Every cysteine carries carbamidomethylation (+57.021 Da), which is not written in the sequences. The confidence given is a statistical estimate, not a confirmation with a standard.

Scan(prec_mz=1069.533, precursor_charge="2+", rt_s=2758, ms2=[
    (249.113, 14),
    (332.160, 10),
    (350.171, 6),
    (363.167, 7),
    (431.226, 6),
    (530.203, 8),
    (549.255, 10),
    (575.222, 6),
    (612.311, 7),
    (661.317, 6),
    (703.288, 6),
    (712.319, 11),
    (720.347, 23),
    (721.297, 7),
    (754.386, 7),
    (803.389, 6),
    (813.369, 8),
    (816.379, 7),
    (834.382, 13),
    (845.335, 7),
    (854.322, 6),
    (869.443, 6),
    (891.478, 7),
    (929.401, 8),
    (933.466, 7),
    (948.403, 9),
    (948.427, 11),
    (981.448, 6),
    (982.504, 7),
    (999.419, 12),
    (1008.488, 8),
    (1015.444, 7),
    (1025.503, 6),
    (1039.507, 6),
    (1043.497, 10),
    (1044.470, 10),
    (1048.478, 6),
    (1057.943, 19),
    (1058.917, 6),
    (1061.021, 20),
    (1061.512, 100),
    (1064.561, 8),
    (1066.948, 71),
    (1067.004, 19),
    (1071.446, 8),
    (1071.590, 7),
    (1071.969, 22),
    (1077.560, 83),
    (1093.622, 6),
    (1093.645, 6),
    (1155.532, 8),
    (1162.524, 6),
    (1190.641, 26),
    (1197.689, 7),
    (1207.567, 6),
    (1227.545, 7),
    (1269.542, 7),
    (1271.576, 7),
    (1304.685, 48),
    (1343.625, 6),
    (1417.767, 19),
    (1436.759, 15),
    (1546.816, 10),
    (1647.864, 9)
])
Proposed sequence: SSTSQTEINLPFITADASGAK
Conf.: 0.90
Formula: C91H148N24O35; Calculated mass: 2137.0539 Da; Share of listed intensity explained: 46%; Bond coverage: 8 of 20; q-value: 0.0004
Peak assignments: {"703.288": "b_7-H2O", "720.347": "y_8", "721.297": "b_7", "816.379": "b_8-H2O", "834.382": "b_8", "948.427": "b_9", "982.504": "y_19++", "1043.497": "b_10-H2O", "1061.021": "precursor-NH3++", "1061.512": "b_10", "1077.560": "y_11", "1190.641": "y_12", "1304.685": "y_13", "1417.767": "y_14", "1546.816": "y_15", "1647.864": "y_16"}

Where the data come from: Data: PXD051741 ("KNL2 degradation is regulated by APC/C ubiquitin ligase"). Sample organism: Arabidopsis thaliana. Recorded for this sample: extract: IgG bead affinity purification, in-gel tryptic digest. The digesting enzyme was trypsin. Instrument for these spectra: maXis.